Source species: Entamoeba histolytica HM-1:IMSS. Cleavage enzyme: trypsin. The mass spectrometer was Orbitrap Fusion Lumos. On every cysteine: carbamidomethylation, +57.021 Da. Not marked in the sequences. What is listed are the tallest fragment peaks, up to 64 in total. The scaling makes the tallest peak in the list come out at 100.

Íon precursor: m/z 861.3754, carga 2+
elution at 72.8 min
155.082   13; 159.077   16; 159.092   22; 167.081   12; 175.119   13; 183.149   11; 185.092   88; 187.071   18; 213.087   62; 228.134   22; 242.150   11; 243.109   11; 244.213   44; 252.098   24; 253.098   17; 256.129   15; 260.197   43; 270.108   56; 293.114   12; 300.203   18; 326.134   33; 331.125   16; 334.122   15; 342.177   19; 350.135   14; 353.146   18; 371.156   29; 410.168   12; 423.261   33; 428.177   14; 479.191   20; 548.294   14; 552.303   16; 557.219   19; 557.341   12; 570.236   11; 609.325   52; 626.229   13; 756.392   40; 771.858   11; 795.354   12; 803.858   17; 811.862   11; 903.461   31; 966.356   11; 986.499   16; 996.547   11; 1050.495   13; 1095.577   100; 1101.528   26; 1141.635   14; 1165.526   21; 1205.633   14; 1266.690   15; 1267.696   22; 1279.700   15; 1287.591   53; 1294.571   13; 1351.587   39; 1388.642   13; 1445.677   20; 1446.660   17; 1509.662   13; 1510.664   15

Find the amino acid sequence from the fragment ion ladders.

A neutral mass of 1720.736 Da follows from the precursor at m/z 861.3754 with charge 2+.

y series, C-terminal residue first, counted from water plus a proton (19.018):
y2 260.197: +241.179 = possibly K + L/I (order not shown)
y3 423.261: +163.064 = Y
y4 552.303: +129.042 = E
y5 609.325: +57.022 = G
y6 756.392: +147.067 = F
y7 903.461: +147.069 = F
y8 1050.495: +147.034 = M(+15.99)
y9 1165.526: +115.031 = possibly D
y10 1294.571: +129.045 = E
y11 1351.587: +57.016 = G
y13 1509.662: +158.075 = possibly A + S, or G + T (order not shown)
The gap from the last y ion to the whole peptide (MH+) is 212.08, which corresponds to possibly D + P (order not shown)

b series, read from the N-terminus, starting from a proton (1.007):
b2 213.087: +212.080 = possibly D + P (order not shown)
b3 270.108: +57.021 = G
b4 371.156: +101.048 = T
b5 428.177: +57.021 = G
b6 557.219: +129.042 = E
b? 966.356: +409.137 = an unresolved gap

What the steps support is [212.080 Da]GTGE[115.031 Da]M[Oxidation]FFGEY[241.179 Da]; they leave the rest open.

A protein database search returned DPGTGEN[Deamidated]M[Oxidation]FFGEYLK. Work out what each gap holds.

- DP: calculated 212.080, observed 212.080
- N[Deamidated]: calculated 115.027, observed 115.031
- LK: calculated 241.179, observed 241.179
The peptide's calculated mass is 1720.729 Da.

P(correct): 99%
Peak identities: 155.082 -> internal-PG | 159.077 -> internal-GT | 185.092 -> a2 | 187.071 -> internal-GE | 213.087 -> b2 | 252.098 -> b3-18 | 256.129 -> internal-PGT | 260.197 -> y2 | 270.108 -> b3 | 293.114 -> internal-EY | 350.135 -> internal-GEY | 353.146 -> b4-18 | 371.156 -> b4 | 410.168 -> b5-18 | 423.261 -> y3 | 428.177 -> b5 | 552.303 -> y4 | 557.219 -> b6 | 609.325 -> y5 | 756.392 -> y6 | 771.858 -> y14-64^2+ | 803.858 -> y14^2+ | 903.461 -> y7 | 966.356 -> b9 | 986.499 -> y8-64 | 1050.495 -> y8 | 1101.528 -> y9-64 | 1165.526 -> y9 | 1287.591 -> y11-64 | 1294.571 -> y10 | 1351.587 -> y11 | 1388.642 -> y12-64 | 1509.662 -> y13 | 1510.664 -> y13 M+1